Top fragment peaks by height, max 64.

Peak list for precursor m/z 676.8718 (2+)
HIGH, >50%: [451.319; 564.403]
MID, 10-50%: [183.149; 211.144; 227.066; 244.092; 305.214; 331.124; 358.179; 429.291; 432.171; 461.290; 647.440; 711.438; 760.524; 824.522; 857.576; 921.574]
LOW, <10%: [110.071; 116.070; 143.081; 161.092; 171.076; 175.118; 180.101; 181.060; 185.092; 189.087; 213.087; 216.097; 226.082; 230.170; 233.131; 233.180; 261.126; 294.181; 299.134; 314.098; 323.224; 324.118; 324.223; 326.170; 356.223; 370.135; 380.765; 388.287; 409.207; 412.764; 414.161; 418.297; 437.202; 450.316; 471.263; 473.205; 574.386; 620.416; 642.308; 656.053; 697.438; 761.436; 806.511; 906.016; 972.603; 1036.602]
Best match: TSQDPLM[Oxidation]IK[TMTpro], 0.99
Modifications: oxidation on M7 and a TMTpro tag on K9
Elemental formula: C52[13C]7H102N12[15N]2O19S
Calculated monoisotopic mass: 1351.7342 Da
Precursor error: -3.8 ppm
Explained intensity: 84%
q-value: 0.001
Protein: Vitamin K-dependent protein Z (PROZ, P22891)
Residues: 235-243
Protein's organism: Homo sapiens
Neutral mass: 1351.729 Da
Stretches of unproven order: T1-S2
Ion assignments: a2 = 161.092, b2-H2O = 171.076, PL-CO internal = 183.149, DP-CO internal = 185.092, b2 = 189.087, PL internal = 211.144, DP internal = 213.087, SQ internal = 216.097, LM[Oxidation]-CO internal = 233.131, QD internal = 244.092, LM[Oxidation] internal = 261.126, b3-H2O = 299.134, intact tag = 305.214, DPL internal = 326.170, SQD internal = 331.124, PLM[Oxidation] internal = 358.179, y4-CH4SO++ = 380.765, y4++ = 412.764, b4-H2O = 414.161, y5-CH4SO++ = 429.291, b4 = 432.171, y1 = 451.319, y5++ = 461.290, PLM[Oxidation]I internal = 471.263, DPLM[Oxidation] internal = 473.205, y2 = 564.403, b6 = 642.308, y3-CH4SO = 647.440, y3 = 711.438, y4-CH4SO = 760.524, y4-H2O = 806.511, y4 = 824.522, y5-CH4SO = 857.576, y5 = 921.574, y6-CH4SO = 972.603, y6 = 1036.602

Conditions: The sample was prepared from Homo sapiens. Cleaved with trypsin. Tandem mass spectra were obtained on Orbitrap Exploris 480 by means of HCD fragmentation.